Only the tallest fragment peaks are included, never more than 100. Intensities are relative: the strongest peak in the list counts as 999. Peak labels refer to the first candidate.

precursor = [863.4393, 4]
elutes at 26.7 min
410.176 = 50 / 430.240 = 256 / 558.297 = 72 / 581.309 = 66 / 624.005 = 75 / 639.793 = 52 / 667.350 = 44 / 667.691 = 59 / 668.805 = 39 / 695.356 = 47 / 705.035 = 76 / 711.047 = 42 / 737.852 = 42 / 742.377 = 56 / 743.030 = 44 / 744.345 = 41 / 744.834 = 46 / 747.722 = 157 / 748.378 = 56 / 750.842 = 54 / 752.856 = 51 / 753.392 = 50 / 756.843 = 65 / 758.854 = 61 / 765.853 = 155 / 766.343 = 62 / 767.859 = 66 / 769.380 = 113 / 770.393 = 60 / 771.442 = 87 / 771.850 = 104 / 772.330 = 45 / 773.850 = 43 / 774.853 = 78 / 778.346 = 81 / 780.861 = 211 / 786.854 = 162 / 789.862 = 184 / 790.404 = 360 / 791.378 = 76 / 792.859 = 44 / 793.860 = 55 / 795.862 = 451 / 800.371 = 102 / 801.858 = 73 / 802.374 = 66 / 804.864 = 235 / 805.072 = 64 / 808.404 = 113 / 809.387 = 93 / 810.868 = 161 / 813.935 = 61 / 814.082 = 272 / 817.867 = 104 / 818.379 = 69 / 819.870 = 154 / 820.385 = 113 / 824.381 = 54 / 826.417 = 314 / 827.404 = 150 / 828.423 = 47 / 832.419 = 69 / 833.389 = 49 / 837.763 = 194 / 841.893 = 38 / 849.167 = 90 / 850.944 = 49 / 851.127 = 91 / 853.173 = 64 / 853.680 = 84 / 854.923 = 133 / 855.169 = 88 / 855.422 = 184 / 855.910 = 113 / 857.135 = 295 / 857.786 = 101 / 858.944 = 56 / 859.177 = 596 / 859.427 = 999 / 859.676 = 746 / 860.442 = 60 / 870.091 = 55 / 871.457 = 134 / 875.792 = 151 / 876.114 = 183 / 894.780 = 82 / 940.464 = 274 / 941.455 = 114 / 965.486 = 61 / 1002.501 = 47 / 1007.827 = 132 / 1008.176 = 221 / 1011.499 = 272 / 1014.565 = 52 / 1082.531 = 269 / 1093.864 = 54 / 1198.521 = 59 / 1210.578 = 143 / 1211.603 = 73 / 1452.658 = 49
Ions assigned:
- 859.427: p-NH3++++ isotope
- 859.676: p-NH3++++ 2nd isotope
- 859.177: p-NH3++++
- 790.404: b22+++
- 826.417: y8
- 940.464: y9
- 814.082: b23+++
- 1011.499: y10
- 1082.531: y11
- 430.240: y4
- 837.763: b24+++
- 855.422: y16++
- 747.722: b21+++
- 875.792: b25+++
- 1210.578: y12
- 871.457: b17++
- 1007.827: b29+++
- 769.380: y7
- 808.404: y8-H2O
- 809.387: y8-NH3
- 894.780: b26+++
- 705.035: b20+++
- 791.378: y15++
- 624.005: b18+++
- 1211.603: b23-H2O++
- 558.297: y5
- 581.309: b17+++
- 813.935: b16++
- 858.944: p-H2O++++
Best hit: RGPARPRPAPAIGEAEDKENQQAANGPNQPSAR (confidence 90%)
Calculated monoisotopic mass: 3449.7261 Da
Precursor mass error: +0.6 ppm
Explained intensity: 50%
Bond coverage: 12 of 32
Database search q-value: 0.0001
From protein: Y-box-binding protein 3 (Ybx3, Q9JKB3)
Residues: 283-315
Taxon: Mus musculus
Neutral mass: 3449.728 Da
Residues whose order the peaks leave open: R1-E16, E19-N20, P27-N28, P30-R33

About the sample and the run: Derived from Mus musculus. Conditions of this sample: strain: NRAS-mutated mouse melanoma cells; material: cultured melanoma cells; medium: HAM F-12 with 10% fetal bovine serum; extract: anti-ARAF immunoprecipitation, on-bead tryptic digest. Proteolysis was carried out with trypsin. Precursors were fragmented using HCD; instrument: Q Exactive HF-X.